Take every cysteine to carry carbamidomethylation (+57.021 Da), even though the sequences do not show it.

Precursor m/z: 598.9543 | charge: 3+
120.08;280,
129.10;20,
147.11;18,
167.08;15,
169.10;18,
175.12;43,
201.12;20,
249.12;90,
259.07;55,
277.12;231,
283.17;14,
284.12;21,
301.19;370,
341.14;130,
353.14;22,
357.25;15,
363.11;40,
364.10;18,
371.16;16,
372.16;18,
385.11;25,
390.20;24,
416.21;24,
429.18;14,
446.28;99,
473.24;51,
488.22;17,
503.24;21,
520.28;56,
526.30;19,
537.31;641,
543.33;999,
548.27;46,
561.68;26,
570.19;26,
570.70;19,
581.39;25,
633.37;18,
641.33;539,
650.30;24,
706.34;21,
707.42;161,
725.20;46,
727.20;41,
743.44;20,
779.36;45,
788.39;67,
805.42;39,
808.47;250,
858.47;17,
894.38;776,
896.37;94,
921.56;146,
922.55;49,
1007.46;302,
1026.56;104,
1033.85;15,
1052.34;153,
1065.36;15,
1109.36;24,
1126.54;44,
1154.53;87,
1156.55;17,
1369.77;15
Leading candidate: RVCSFEDIFPAGDPGK
Reliability: 0.99
Mods: only the fixed ones
Formula: C79H119N21O25S
Calculated monoisotopic mass: 1793.8407 Da
Error: +0.2 ppm
Explained intensity: 42%
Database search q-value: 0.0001
Protein: Myosin heavy chain 95F isoform X1 (LOC113500466, A0A7E5W9C5)
Organism: Trichoplusia ni
Measured neutral mass: 1793.841 Da
Order not fixed by the main ion series: R1-C3, F5-E6, P10-A11, G12-D13, P14-G15
Fragment assignments: 120.08 -> b2-17^2, 129.10 -> y1-18, 147.11 -> y1, 283.17 -> y3-18, 301.19 -> y3, 341.14 -> PAGD internal, 416.21 -> b3, 473.24 -> y5, 503.24 -> b4, 641.33 -> y7, 779.36 -> b6, 788.39 -> y8, 894.38 -> b7, 1007.46 -> b8, 1126.54 -> a9, 1154.53 -> b9

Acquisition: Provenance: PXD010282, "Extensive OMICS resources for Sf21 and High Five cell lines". The study covers Spodoptera frugiperda and Trichoplusia ni. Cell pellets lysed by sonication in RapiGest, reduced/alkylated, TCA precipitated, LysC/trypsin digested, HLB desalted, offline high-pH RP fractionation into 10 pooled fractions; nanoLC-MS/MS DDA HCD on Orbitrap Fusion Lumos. Conditions of this sample: strain: High Five; material: cells; extract: tryptic peptides, high pH reversed-phase prefractionated; method: MaxQuant Andromeda peak list, HCD FTMS. Enzyme: trypsin. Charge deconvolution was applied to those fragments whose charge was readable.